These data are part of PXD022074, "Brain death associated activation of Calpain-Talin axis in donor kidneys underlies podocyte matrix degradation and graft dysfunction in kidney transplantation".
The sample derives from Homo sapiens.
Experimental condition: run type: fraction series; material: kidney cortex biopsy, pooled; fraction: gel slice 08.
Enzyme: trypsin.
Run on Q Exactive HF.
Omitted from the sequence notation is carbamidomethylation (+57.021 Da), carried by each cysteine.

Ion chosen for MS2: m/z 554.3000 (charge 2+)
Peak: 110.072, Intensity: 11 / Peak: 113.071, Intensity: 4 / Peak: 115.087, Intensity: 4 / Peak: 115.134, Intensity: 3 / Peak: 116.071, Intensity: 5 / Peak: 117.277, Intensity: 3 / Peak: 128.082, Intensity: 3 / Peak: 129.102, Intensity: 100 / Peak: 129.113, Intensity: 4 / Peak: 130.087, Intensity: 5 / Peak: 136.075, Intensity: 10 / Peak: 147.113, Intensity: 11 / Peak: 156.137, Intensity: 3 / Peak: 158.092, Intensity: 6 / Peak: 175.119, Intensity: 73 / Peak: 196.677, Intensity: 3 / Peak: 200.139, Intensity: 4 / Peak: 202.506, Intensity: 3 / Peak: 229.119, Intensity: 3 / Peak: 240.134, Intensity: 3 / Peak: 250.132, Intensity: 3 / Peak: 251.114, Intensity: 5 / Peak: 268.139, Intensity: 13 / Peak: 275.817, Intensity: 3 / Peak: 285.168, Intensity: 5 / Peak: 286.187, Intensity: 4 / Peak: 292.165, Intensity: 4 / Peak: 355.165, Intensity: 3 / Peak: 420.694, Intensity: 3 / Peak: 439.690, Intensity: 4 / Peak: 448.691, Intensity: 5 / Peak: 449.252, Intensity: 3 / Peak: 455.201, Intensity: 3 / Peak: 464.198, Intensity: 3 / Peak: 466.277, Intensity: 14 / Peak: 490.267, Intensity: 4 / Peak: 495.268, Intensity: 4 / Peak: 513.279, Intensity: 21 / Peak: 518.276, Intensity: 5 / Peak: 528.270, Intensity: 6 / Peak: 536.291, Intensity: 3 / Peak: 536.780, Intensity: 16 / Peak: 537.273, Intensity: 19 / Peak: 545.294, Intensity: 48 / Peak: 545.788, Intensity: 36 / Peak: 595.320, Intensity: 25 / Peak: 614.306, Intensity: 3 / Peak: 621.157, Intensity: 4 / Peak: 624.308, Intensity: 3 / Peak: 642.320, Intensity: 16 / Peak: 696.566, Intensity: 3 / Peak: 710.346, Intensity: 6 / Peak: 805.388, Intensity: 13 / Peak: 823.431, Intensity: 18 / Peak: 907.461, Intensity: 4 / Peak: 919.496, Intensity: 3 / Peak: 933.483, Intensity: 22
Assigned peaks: {"y1 +R": 175.12, "y3 +YK": 466.28, "y4 +E": 595.32, "y5 +D": 710.35, "y6 +L": 823.43, "y7^2+ +R": 490.27, "b2 +QR": 285.17, "b4 +LD": 513.28, "b5 +E": 642.32, "b6 +Y": 805.39, "b7 +K": 933.48, "y1-NH3": 158.09, "y2-NH3": 286.19, "y3-NH3": 449.25, "b2-NH3": 268.14, "b4-H2O": 495.27, "b5-H2O": 624.31, "p-H2O^2+": 545.29, "p-NH3^2+": 545.79, "LD internal": 229.12, "YK internal": 292.17, "immonium R": 129.11, "immonium Y": 136.08}
Best candidate: QRLDEYKR 99%
PTMs: none
Chemical formula: C47H78N16O15
Precursor mass error: +2.0 ppm
Matched intensity: 57%
Protein match: Sarcosine dehydrogenase, mitochondrial (SARDH, Q9UL12)
Position in protein: 160-167
Protein's organism: Homo sapiens
Measured neutral mass: 1106.585 Da
Order not shown by the fragments: none